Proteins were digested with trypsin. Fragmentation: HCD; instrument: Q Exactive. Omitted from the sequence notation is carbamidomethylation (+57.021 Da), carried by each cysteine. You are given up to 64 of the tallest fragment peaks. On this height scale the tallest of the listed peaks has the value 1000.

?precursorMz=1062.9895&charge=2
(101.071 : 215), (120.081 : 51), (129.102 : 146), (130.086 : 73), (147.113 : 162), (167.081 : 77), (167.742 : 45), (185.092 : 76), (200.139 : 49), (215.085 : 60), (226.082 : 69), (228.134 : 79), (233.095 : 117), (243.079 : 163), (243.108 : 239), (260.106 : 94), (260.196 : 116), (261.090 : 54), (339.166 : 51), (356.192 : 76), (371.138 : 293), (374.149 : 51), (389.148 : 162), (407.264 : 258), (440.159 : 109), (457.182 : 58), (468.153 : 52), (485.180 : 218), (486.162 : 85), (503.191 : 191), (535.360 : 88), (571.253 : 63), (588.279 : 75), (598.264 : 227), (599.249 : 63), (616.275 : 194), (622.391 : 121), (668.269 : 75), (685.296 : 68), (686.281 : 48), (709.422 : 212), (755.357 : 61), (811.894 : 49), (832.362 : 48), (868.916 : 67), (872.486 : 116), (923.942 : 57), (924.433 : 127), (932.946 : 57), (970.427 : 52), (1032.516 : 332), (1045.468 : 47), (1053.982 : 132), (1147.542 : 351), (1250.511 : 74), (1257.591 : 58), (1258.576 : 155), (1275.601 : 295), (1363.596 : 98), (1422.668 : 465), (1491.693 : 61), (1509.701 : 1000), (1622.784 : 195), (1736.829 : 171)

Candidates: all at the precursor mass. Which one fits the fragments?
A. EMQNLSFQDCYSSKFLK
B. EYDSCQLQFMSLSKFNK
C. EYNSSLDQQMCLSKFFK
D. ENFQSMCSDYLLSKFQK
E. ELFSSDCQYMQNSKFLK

Option A, EMQNLSFQDCYSSKFLK. Matching b and y ions: 22 for A, 1 for B, 1 for C, 1 for D and 5 for E.

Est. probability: 99%
What each peak is: y1 at 147.113, y2 at 260.196, y3 at 407.264, y4 at 535.360, y5 at 622.391, y6 at 709.422, y7 at 872.486, y8 at 1032.516, y9 at 1147.542, y10 at 1275.601, y11 at 1422.668, y12 at 1509.701, y12 2+ at 755.357, y13 at 1622.784, y13 2+ at 811.894, y14 at 1736.829, y14 2+ at 868.916, y15 2+ at 932.946, b2 at 261.090, b3 at 389.148, b4 at 503.191, b5 at 616.275, y1-H2O at 129.102, y1-NH3 at 130.086, y10-H2O at 1257.591, y10-NH3 at 1258.576, y12-H2O at 1491.693, y15-H2O 2+ at 923.942, y15-NH3 2+ at 924.433, b2-H2O at 243.079, b3-H2O at 371.138, b4-H2O at 485.180, b4-NH3 at 486.162, b5-H2O at 598.264, b5-NH3 at 599.249, b6-H2O at 685.296, b6-NH3 at 686.281, b7-H2O at 832.362, a2 at 233.095, a5 at 588.279, precursor-H2O 2+ at 1053.982, internal NL-CO at 200.139, internal NL at 228.134, internal QN at 243.108, internal MQ at 260.106, internal QNL at 356.192, internal MQN at 374.149, immonium Q at 101.071, immonium F at 120.081